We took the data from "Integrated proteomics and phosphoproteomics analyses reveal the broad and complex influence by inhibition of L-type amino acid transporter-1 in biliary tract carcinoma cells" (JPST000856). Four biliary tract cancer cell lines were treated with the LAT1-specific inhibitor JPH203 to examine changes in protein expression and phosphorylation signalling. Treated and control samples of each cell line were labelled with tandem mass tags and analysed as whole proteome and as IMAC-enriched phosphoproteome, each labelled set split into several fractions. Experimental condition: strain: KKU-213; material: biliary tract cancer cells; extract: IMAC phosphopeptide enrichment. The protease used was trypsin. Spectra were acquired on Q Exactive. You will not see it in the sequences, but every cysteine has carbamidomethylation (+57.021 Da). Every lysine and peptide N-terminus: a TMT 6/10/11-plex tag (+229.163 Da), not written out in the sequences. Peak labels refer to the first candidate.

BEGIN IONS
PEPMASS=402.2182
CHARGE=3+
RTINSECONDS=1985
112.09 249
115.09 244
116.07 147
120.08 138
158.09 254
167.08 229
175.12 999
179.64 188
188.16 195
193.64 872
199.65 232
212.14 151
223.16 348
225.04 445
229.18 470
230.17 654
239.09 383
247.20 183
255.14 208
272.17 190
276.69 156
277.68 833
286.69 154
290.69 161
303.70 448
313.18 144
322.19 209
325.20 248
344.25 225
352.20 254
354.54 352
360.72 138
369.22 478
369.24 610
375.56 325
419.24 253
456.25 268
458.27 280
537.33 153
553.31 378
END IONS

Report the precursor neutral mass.
1203.633 Da; that is (m/z − 1.00728) times 3.

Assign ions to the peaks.
175.12 (y1), 193.64 (b1^2+), 277.68 (b3-H3PO4^2+), 230.17 (whole tag), 369.22 (y3), 553.31 (y5), 456.25 (y4), 352.20 (y3-NH3), 158.09 (y1-NH3), 112.09 (immonium R-NH3), 255.14 (y2-NH3), 272.17 (y2)

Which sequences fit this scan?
{"RVS(ph)PSPPR": "99%"}

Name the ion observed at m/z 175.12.
m/z 175.12 is y1: the last residue (R), charge 1+.

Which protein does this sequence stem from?
Zinc finger protein 318 (ZNF318, Q5VUA4), residues 77 to 84.

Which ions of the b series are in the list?
b1.